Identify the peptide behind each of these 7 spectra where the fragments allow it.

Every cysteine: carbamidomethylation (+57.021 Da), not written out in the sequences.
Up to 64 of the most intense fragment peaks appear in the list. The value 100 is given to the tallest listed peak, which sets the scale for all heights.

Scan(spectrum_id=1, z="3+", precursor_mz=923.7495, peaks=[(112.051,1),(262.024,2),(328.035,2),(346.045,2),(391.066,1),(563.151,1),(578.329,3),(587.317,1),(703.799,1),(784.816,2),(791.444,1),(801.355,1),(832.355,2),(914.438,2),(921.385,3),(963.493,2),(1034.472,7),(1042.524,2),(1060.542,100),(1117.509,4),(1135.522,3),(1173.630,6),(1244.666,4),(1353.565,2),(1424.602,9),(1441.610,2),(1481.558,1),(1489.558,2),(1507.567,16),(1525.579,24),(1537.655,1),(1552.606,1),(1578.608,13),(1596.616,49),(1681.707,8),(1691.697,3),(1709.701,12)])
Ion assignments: 1060.542 is y9 | 1173.630 is y10 | 587.317 is y10(2+) | 1596.616 is b14 | 1709.701 is b15 | 1042.524 is y9-H2O | 1578.608 is b14-H2O | 1691.697 is b15-H2O | 1681.707 is a15
First choice: ASFQDSEEEEEESVLSEELTEKPK (confidence 0.25)

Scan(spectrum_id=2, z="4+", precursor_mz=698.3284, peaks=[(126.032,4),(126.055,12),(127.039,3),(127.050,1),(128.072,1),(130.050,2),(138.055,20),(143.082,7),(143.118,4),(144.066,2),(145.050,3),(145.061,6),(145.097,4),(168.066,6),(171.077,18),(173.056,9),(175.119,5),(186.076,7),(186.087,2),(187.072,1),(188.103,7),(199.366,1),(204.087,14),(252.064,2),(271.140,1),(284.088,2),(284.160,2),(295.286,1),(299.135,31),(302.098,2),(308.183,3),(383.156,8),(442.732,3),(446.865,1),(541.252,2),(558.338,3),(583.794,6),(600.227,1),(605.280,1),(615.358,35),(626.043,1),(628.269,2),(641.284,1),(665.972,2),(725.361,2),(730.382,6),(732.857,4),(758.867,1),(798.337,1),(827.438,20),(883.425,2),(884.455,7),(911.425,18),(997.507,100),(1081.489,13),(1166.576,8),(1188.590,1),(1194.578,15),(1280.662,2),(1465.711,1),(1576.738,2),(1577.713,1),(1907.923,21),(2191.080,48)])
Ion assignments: 175.119 is y1 | 558.338 is y5 | 615.358 is y6 | 308.183 is y6(2+) | 730.382 is y7 | 827.438 is y8 | 884.455 is y9 | 442.732 is y9(2+) | 997.507 is y10 | 1280.662 is y13 | 1907.923 is y19 | 2191.080 is y22 | 1188.590 is y24(2+) | 173.056 is b2 | 302.098 is b3 | 600.227 is b6 | 605.280 is b12(2+) | 284.088 is b3-H2O | 145.061 is a2 | 143.082 is int. P[Oxidation]G-CO | 171.077 is int. P[Oxidation]G | 186.087 is int. GQ | 187.072 is int. GE | 284.160 is int. P[Oxidation]GL | 299.135 is int. P[Oxidation]GQ | 383.156 is int. P[Oxidation]GPD | 628.269 is int. P[Oxidation]GRDGE
First choice: DGEP[Oxidation]GQP[Oxidation]GLP[Oxidation]GRDGEP[Oxidation]GLP[Oxidation]GPDGPTGKR (confidence 0.75)

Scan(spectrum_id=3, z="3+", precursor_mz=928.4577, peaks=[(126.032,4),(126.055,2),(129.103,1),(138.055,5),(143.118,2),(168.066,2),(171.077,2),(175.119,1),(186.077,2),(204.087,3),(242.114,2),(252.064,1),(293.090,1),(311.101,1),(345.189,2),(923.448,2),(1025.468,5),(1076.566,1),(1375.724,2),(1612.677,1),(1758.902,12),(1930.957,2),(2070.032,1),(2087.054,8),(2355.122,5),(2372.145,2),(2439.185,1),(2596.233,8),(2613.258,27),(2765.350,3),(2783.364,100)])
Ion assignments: 175.119 is y1 | 345.189 is y3 | 1375.724 is y14 | 1758.902 is y18 | 1930.957 is y20 | 2087.054 is y21 | 2372.145 is y24 | 2613.258 is y27 | 1025.468 is b11 | 2439.185 is b26 | 1076.566 is y11-NH3 | 2070.032 is y21-NH3 | 2355.122 is y24-NH3 | 2596.233 is y27-NH3 | 143.118 is a2 | 2783.364 is prec | 242.114 is int. P[Oxidation]GA
First choice: GLP[Oxidation]GAP[Oxidation]GDRGDTGPQGPQGPQGPVGRP[Oxidation]GR (confidence 0.35)

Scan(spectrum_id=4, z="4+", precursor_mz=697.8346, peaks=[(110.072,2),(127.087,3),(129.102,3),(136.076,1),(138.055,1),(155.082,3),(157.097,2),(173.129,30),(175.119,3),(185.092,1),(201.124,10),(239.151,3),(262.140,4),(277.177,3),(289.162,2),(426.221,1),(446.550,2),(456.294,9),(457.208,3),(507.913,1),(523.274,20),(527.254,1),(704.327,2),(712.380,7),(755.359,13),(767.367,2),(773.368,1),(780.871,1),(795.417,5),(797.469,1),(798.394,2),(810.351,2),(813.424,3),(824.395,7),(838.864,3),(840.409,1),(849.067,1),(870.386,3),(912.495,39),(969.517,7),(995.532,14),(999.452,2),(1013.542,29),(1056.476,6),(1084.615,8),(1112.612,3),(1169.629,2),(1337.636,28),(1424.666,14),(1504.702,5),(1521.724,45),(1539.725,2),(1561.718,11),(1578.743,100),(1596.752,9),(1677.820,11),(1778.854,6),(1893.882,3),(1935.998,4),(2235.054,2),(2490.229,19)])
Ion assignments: 175.119 is y1 | 289.162 is y2 | 426.221 is y3 | 523.274 is y4 | 262.140 is y4(2+) | 810.351 is y13(2+) | 838.864 is y14(2+) | 201.124 is b2 | 456.294 is b4 | 277.177 is b5(2+) | 797.469 is b7 | 912.495 is b8 | 1013.542 is b9 | 1112.612 is b10 | 1169.629 is b11 | 1935.998 is b18 | 755.359 is y6-H3PO4 | 870.386 is y7-H3PO4 | 1337.636 is y11-H3PO4 | 1424.666 is y12-H3PO4 | 1521.724 is y13-H3PO4 | 1578.743 is y14-H3PO4 | 1677.820 is y15-H3PO4 | 1778.854 is y16-H3PO4 | 1893.882 is y17-H3PO4 | 2235.054 is y20-H3PO4 | 2490.229 is y22-H3PO4 | 995.532 is b9-H2O | 173.129 is a2 | 1084.615 is a10 | 127.087 is int. GP-CO | 129.102 is int. VG-CO | 155.082 is int. GP | 157.097 is int. VG | 185.092 is int. PS | 457.208 is int. PPFD | 110.072 is Imm-H | 136.076 is Imm-Y
First choice: SLVRPPFDTVGPSPVRDDYS[Phospho]PHNR (confidence 0.95)
Calculated mass: 2787.3130 Da | Matched intensity: 84% | From protein: Msx2-interacting protein (A0A913YPX2) | Order not shown by the fragments: S1-L2, V3-R4, P6-F7, P12-D18, Y19-S20

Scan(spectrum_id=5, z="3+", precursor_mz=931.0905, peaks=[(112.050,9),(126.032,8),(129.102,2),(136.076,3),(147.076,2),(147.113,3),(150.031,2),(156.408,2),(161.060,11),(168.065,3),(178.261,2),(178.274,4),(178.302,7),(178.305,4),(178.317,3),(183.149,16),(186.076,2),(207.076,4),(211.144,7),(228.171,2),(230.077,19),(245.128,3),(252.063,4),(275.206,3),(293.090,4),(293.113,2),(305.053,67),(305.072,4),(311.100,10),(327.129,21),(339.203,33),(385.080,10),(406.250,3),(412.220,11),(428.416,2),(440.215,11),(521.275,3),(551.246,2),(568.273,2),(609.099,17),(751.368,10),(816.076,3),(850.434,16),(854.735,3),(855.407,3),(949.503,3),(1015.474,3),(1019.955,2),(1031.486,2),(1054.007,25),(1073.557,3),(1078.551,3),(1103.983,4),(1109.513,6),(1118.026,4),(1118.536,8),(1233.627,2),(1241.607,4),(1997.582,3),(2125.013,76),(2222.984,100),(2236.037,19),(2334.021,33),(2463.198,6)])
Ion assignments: 147.113 is y1 | 275.206 is y2 | 406.250 is y3 | 521.275 is y4 | 751.368 is y6 | 850.434 is y7 | 949.503 is y8 | 1078.551 is y9 | 1241.607 is y10 | 1019.955 is y18(2+) | 2222.984 is y20 | 230.077 is b2 | 327.129 is b3 | 440.215 is b4 | 568.273 is b5 | 129.102 is y1-H2O | 2125.013 is y20-H3PO4 | 2334.021 is y21-NH3 | 2463.198 is y23-H3PO4 | 551.246 is b5-NH3 | 412.220 is a4 | 183.149 is int. PI-CO | 211.144 is int. PI | 293.113 is int. YE | 339.203 is int. PIQ | 136.076 is Imm-Y
First choice: DNPIQPSQTSSGS[Phospho]GLYEVVTEDMKK as its M+1 isotope (confidence 0.30); or DNPIQPSQTSS[Phospho]GSGLYEVVTEDMKK as its M+1 isotope (confidence 0.25); or DNPIQPSQTS[Phospho]SGSGLYEVVTEDMKK as its M+1 isotope (confidence 0.25); or DNPIQPSQT[Phospho]SSGSGLYEVVTEDMKK as its M+1 isotope (confidence 0.15)
The fragments leave the site open.
From protein: Uncharacterized protein (A0A913WX59)

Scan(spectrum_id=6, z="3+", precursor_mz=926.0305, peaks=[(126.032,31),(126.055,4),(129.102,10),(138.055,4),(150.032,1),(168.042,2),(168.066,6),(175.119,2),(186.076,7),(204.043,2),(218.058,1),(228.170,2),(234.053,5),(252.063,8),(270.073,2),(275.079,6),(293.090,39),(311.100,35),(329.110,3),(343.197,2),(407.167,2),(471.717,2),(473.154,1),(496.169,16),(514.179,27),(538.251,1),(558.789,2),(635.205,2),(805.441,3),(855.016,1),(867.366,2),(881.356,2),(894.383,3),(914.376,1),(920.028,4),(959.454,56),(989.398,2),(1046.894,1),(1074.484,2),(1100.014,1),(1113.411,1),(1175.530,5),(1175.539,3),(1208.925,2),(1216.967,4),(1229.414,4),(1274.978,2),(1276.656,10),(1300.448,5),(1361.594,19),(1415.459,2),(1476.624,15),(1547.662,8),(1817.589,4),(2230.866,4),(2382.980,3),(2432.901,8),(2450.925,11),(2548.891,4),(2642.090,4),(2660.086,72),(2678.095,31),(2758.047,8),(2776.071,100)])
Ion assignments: 175.119 is y1 | 959.454 is y8 | 1074.484 is y9 | 1175.530 is y10 | 1361.594 is y12 | 1476.624 is y13 | 1547.662 is y14 | 867.366 is y16(2+) | 989.398 is y18(2+) | 1046.894 is y19(2+) | 2548.891 is y23 | 1274.978 is y23(2+) | 228.170 is b2 | 343.197 is b3 | 1229.414 is b11 | 1300.448 is b12 | 471.717 is y8-NH3(2+) | 1208.925 is y22-NH3(2+) | 2450.925 is y23-H3PO4 | 920.028 is prec-H2O(3+) | 2776.071 is prec
First choice: VKDS[Phospho]SSDDEGEAN[Deamidated]GETDPNSDNKER (confidence 0.90)
Calculated mass: 2775.0628 Da | Matched intensity: 40% | From protein: Uncharacterized protein (A0A913XYY2) | Order not shown by the fragments: V1-K2, S4-S6, D8-E9, G10-E11, G14-E15, P18-E24

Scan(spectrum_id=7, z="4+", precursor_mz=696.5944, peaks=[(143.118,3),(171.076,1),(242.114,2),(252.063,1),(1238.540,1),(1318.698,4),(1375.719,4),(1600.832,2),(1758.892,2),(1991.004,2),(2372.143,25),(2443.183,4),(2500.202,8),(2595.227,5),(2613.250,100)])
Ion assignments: 1318.698 is y13 | 1375.719 is y14 | 1600.832 is y16 | 1758.892 is y18 | 2372.143 is y24 | 2443.183 is y25 | 2500.202 is y26 | 2613.250 is y27 | 2595.227 is y27-H2O | 143.118 is a2 | 171.076 is int. P[Oxidation]G | 242.114 is int. P[Oxidation]GA
First choice: GLP[Oxidation]GAP[Oxidation]GDRGDTGPQGPQGPQGPVGRP[Oxidation]GR (confidence 0.30)

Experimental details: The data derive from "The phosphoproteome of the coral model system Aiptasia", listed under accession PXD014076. The origin of the sample is Exaiptasia diaphana. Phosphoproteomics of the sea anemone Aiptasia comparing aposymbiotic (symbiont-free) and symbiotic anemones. The sample: material: whole anemones; extract: TiO2 phosphopeptide enrichment after high pH fractionation. Digestion of the proteins employed trypsin. Charge deconvolution was applied to those fragments whose charge was readable.